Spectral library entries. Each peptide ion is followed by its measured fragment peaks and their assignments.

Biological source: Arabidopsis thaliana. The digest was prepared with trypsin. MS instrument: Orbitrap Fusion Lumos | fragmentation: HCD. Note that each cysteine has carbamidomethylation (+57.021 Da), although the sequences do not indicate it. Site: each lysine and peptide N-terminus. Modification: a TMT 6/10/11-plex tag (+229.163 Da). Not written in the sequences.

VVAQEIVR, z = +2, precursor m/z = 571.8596
110.0711, 17
136.0755, 70
158.0920, 17 y1-NH3
175.1187, 99 y1
178.3091, 89
198.6316, 11
230.1697, 93 intact tag
248.1804, 14
273.2121, 13
280.1626, 22
287.1924, 13
294.1608, 18
301.2070, 27
301.2427, 17 a1
314.2048, 11
329.2379, 31 b1
331.2174, 11
372.2802, 11
376.2752, 47
387.2708, 17 y3
396.2552, 23
400.2753, 33
408.2153, 19
424.2502, 100
450.2550, 16
478.2853, 18
489.3595, 14
492.7788, 14
499.3435, 23 b3
506.7729, 27
513.3601, 22
514.3616, 27
529.2900, 12
531.2875, 13
535.2875, 15
539.2979, 20
559.3159, 12
587.3138, 26
593.3307, 11
606.3437, 27
627.4021, 39 b4
628.4047, 52
644.3690, 15 y5
663.3661, 30
692.3802, 13
693.3810, 14
694.3851, 23
701.3929, 63
715.4062, 23 y6
742.3460, 11
750.4318, 12
756.4435, 68 b5
814.4769, 43 y7
838.4522, 28
869.5267, 32 b6
899.5034, 34
912.4491, 16
913.5455, 14
936.5132, 13
983.4852, 30
984.4854, 56
984.5830, 17
985.5832, 78
987.4895, 25
Estimated confidence: 99%

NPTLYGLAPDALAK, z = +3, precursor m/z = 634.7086
120.0805, 10
136.0753, 25 immonium Y
175.1187, 5
178.3041, 6
178.3135, 24
185.0918, 6 internal PD-CO
189.1226, 4
213.0865, 27 internal PD
221.0921, 4 internal YG
230.1695, 17 intact tag
232.1400, 16
248.1802, 6
262.6544, 3
284.1237, 39 internal APD
304.1287, 5
313.1743, 3
319.1967, 9
344.2128, 11 b1
351.2029, 3
369.2128, 6
376.2755, 50 y1
397.2077, 7 internal LAPD
409.7340, 8
422.2610, 13 y6²⁺
424.2423, 3 b2-NH3
438.2437, 9
440.2512, 3
447.3127, 72 y2
463.3091, 6
524.3037, 6 b3-H2O
542.3129, 14 b3
560.3968, 24 y3
596.8532, 3
610.8506, 15
627.3340, 5
631.4343, 35 y4
637.3886, 5 b4-H2O
645.8694, 3
646.3685, 19
655.3976, 44 b4
687.8865, 10
691.3065, 4
696.8926, 13
722.3951, 4
731.4020, 13
740.4077, 6
746.4607, 23 y5
774.4045, 3
818.4606, 18 b5
822.3995, 5
839.1484, 3
842.5163, 4
843.5139, 72 y6
845.1452, 5
848.4547, 7
857.4598, 3
874.4807, 4
875.4826, 100 b6
960.5684, 7 a7
988.5676, 30 b7
1036.4944, 7
1059.6042, 36 b8
1112.5198, 4
1291.7278, 3
Estimated confidence: 99%

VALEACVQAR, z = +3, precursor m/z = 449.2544
110.0714, 19
133.0432, 24 immonium C(cam)
143.1180, 6
155.0815, 4
158.0925, 9 y1-NH3
175.1191, 27 y1
178.3109, 13
229.1296, 6 y2-NH3
230.1705, 33 intact tag
232.0752, 9 internal AC
232.1116, 15 internal CV-CO
246.1563, 16 y2
248.1811, 5
257.1713, 42
260.1067, 7 internal CV
301.2441, 9 a1
307.1979, 5
313.7134, 5
317.1611, 5 y5²⁺
329.2391, 26 b1
339.1783, 7
340.1620, 5
343.1078, 4
356.2050, 5 y3-H2O
357.1884, 14 y3-NH3
361.0266, 5
363.0247, 6
372.2450, 25
372.2811, 7 a2
374.2152, 52 y3
376.2764, 66
393.2503, 13
399.2735, 5
400.2763, 100 b2
418.2507, 9
473.2838, 68 y4
485.3291, 32
485.3664, 11 a3
491.3034, 40
502.3557, 10
513.3604, 76 b3
543.3091, 8
547.2932, 7
590.2992, 6
604.3300, 4
604.3872, 6
613.3879, 21
614.4030, 15
616.2874, 6 y5-NH3
633.3140, 60 y5
641.4004, 4
642.4028, 100 b4
656.3944, 5
661.4088, 13
684.4241, 6
704.3514, 38 y6
713.4404, 24 b5
719.3564, 54
732.4462, 7
741.4456, 17
782.4608, 12
815.3832, 9 y7-H2O
833.3929, 5 y7
873.4703, 7 b6
Estimated confidence: 99%